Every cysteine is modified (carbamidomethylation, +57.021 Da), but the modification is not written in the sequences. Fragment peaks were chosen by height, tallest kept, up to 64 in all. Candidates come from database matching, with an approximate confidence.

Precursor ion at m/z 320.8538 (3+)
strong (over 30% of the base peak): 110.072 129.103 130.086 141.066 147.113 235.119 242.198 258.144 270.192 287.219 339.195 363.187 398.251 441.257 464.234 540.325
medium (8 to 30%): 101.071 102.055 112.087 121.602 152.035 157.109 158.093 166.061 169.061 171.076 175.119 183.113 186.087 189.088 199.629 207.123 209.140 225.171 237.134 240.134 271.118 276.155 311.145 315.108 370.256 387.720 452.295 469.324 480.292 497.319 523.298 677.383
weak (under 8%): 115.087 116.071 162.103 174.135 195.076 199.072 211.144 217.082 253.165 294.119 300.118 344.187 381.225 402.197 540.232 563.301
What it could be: {"RLQVTSEK": "99%"}
Calculated monoisotopic mass: 959.5400 Da
Precursor mass error: -0.4 ppm
Intensity explained: 43%
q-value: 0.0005
Measured neutral mass: 959.540 Da
Residues whose order the peaks leave open: R1-L2
Assignments: 147.11 = y1 | 276.16 = y2 | 363.19 = y3 | 464.23 = y4 | 563.30 = y5 | 270.19 = b2 | 398.25 = b3 | 199.63 = b3++ | 497.32 = b4 | 129.10 = y1-H2O | 130.09 = y1-NH3 | 258.14 = y2-H2O | 253.17 = b2-NH3 | 381.23 = b3-NH3 | 480.29 = b4-NH3 | 242.20 = a2 | 370.26 = a3 | 469.32 = a4 | 101.07 = Q immonium | 102.06 = E immonium | 112.09 = R-NH3 immonium

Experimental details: The proteins were cleaved with trypsin. For these measurements the instrument was Q Exactive HF and fragmentation was done by HCD.